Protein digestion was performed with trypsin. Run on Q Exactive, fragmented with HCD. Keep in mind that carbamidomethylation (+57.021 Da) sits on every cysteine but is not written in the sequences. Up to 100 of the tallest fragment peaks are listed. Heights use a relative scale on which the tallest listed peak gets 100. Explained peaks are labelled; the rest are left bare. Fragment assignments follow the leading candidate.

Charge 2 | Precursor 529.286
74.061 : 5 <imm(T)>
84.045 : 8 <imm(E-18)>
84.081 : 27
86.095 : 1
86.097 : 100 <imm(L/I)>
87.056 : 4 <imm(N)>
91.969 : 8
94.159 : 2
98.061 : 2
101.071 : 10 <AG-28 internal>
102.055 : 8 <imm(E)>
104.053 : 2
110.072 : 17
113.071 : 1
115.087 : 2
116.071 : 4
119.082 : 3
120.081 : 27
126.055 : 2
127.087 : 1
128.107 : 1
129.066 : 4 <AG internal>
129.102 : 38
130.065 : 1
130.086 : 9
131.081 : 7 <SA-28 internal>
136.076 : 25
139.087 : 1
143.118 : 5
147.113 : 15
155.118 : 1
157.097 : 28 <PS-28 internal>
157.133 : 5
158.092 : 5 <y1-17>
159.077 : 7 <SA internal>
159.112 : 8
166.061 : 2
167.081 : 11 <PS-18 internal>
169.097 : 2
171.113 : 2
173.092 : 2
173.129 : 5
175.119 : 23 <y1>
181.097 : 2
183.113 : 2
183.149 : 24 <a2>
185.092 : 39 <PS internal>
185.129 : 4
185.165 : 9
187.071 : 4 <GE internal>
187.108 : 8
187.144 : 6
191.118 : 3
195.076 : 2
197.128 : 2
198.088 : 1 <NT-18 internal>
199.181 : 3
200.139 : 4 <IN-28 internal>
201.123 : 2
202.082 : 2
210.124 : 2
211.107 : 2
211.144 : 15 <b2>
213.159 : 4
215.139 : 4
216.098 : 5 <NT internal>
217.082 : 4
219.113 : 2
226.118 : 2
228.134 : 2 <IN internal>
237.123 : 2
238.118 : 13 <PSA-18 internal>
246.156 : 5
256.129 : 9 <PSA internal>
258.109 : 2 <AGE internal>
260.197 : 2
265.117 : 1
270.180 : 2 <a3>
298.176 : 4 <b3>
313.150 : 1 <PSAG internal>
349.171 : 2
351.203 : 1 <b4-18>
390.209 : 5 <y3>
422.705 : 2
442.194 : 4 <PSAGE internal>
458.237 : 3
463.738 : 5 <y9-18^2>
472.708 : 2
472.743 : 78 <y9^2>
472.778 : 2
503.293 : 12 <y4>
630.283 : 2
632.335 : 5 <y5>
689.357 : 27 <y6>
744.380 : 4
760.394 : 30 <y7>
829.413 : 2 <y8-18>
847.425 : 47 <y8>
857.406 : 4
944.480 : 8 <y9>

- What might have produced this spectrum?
  IPSAGEINTR
Assignment confidence: 99%
Other possibilities: nothing close

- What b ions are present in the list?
  b2 and b3.

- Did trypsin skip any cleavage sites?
  Zero missed sites.